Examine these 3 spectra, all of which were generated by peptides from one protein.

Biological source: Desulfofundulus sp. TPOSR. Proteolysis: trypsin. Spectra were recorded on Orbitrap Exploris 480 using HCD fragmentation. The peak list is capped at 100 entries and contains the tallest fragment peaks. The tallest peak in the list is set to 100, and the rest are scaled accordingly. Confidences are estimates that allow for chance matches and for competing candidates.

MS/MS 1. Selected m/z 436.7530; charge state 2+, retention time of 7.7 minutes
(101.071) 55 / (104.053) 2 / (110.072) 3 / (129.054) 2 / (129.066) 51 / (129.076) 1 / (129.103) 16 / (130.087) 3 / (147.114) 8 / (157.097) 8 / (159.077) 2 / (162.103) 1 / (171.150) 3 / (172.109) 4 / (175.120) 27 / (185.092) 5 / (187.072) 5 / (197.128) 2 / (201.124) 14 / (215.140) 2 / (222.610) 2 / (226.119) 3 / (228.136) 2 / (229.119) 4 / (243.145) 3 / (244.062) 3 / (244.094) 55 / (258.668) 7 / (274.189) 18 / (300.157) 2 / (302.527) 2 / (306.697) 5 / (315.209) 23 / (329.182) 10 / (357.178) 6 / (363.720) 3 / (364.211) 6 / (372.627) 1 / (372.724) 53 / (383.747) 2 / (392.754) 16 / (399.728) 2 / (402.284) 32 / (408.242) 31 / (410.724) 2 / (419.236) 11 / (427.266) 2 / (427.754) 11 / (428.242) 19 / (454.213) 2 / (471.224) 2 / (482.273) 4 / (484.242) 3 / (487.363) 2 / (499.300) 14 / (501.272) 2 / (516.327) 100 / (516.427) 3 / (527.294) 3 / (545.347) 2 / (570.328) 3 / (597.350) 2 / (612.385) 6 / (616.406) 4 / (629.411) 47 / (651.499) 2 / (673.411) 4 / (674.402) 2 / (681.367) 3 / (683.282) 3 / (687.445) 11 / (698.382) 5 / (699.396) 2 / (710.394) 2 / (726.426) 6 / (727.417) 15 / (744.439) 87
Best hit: GADLNKVR
Confidence in the match: 0.99
Other candidates: none close
Marked peaks: a2 = 101.071, b2 = 129.066, internal AD-CO = 159.077, y1 = 175.120, internal AD = 187.072, internal DL-CO = 201.124, internal LN = 228.136, internal DL = 229.119, internal NK = 243.145, b3 = 244.094, y4(2+) = 258.668, y2 = 274.189, internal ADL = 300.157, y5-NH3(2+) = 306.697, y5(2+) = 315.209, a4 = 329.182, b4 = 357.178, y6-H2O(2+) = 363.720, y6-NH3(2+) = 364.211, y6(2+) = 372.724, y7-NH3(2+) = 399.728, y3 = 402.284, y7(2+) = 408.242, precursor-NH3(2+) = 428.242, b5 = 471.224, y4-NH3 = 499.300, y4 = 516.327, y5-NH3 = 612.385, y5 = 629.411, b7 = 698.382, y6-H2O = 726.426, y6-NH3 = 727.417, y6 = 744.439

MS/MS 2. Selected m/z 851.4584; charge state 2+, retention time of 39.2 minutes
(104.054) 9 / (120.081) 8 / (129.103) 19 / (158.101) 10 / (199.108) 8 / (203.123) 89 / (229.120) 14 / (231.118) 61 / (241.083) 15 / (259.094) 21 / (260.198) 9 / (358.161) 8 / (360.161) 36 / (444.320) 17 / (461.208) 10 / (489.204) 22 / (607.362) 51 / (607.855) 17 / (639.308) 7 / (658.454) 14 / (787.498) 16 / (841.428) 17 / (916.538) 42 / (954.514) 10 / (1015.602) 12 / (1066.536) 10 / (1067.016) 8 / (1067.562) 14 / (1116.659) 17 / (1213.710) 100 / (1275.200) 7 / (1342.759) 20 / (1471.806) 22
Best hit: MVEEPTVEETIAILK
Confidence in the match: 0.99
Other candidates: none close
Marked peaks: Imm-M = 104.054, y1-H2O = 129.103, internal PT = 199.108, a2 = 203.123, internal VE = 229.120, b2 = 231.118, internal EE-H2O = 241.083, internal EE = 259.094, y2 = 260.198, internal VEE = 358.161, b3 = 360.161, y4 = 444.320, a4 = 461.208, b4 = 489.204, y11(2+) = 607.362, y6 = 658.454, y7 = 787.498, y8 = 916.538, y9 = 1015.602, y10 = 1116.659, y11 = 1213.710, y12 = 1342.759, y13 = 1471.806

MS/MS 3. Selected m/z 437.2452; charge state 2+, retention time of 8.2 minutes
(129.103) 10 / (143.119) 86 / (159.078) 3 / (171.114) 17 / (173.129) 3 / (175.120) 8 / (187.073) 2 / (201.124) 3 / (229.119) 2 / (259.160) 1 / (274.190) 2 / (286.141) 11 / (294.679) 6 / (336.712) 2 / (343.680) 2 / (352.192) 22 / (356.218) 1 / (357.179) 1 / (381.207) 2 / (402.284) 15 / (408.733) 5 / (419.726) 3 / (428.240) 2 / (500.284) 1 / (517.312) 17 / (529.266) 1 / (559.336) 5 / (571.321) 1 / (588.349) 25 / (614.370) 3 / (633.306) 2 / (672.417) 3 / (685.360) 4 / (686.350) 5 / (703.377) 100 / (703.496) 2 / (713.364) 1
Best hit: GIDADKVR
Confidence in the match: 0.99
Other candidates: none close
Marked peaks: a2 = 143.119, internal DA-CO = 159.078, b2 = 171.114, y1 = 175.120, internal DA = 187.073, internal ID-CO = 201.124, internal ID = 229.119, y4(2+) = 259.160, y2 = 274.190, b3 = 286.141, y5(2+) = 294.679, y6-NH3(2+) = 343.680, y6(2+) = 352.192, b4 = 357.179, y3 = 402.284, y7(2+) = 408.733, precursor-H2O(2+) = 428.240, y4-NH3 = 500.284, y4 = 517.312, y5-NH3 = 571.321, y5 = 588.349, y6-H2O = 685.360, y6-NH3 = 686.350, y6 = 703.377

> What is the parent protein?
ATP-dependent Clp protease ATP-binding subunit ClpC (SAMN02745219_02750, A0A1M6JZ95, Desulfofundulus thermosubterraneus).

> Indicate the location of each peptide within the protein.
GIDADKVR (54-61), GADLNKVR (129-136), MVEEPTVEETIAILK (343-357).

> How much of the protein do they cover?
That is 31 of 828 residues, so 4%.